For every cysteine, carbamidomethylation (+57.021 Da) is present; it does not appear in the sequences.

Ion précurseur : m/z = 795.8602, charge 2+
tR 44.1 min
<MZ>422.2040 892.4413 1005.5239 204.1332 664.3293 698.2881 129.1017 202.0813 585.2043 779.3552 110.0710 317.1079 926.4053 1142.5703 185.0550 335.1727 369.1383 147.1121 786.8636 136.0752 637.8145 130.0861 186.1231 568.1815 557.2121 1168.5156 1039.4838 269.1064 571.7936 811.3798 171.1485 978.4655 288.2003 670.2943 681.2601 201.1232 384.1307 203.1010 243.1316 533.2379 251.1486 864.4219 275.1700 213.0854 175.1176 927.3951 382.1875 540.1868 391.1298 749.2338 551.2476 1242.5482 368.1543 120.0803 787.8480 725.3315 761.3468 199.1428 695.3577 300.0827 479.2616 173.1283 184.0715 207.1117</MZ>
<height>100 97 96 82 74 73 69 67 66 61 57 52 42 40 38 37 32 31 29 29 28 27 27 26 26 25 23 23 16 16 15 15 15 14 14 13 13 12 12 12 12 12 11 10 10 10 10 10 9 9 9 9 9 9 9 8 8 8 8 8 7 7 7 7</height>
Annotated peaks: 147.1121 y(1), 204.1332 y(2), 335.1727 y(3), 422.2040 y(4), 551.2476 y(5), 664.3293 y(6), 779.3552 y(7), 892.4413 y(8), 1005.5239 y(9), 571.7936 y(10)++, 202.0813 b(2), 317.1079 b(3), 585.2043 b(5), 698.2881 b(6), 811.3798 b(7), 926.4053 b(8), 1039.4838 b(9), 1168.5156 b(10), 129.1017 y(1)-H2O, 130.0861 y(1)-NH3, 186.1231 y(2)-H2O, 533.2379 y(5)-H2O, 761.3468 y(7)-H2O, 184.0715 b(2)-H2O, 185.0550 b(2)-NH3, 300.0827 b(3)-NH3, 568.1815 b(5)-NH3, 681.2601 b(6)-NH3, 557.2121 a(5), 670.2943 a(6), 243.1316 internal-LE, 251.1486 internal-HL, 269.1064 internal-MH, 382.1875 internal-MHL, 384.1307 internal-DMH, 479.2616 internal-HLLD, 110.0710 imm. H
Candidates, best first:
  NSDMHLLDLESMGK at M+1 (confidence 0.90)
Modifications: none
From protein: Rab GTPase-activating protein 1 (RABGAP1, Q9Y3P9)
Location: 359-372
Precursor neutral mass: 1589.706 Da (M+1 peak)
Residues whose order the peaks leave open: N1-S2

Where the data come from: The sample was obtained from Homo sapiens. Digestion enzyme: trypsin. Fragmentation was done with HCD.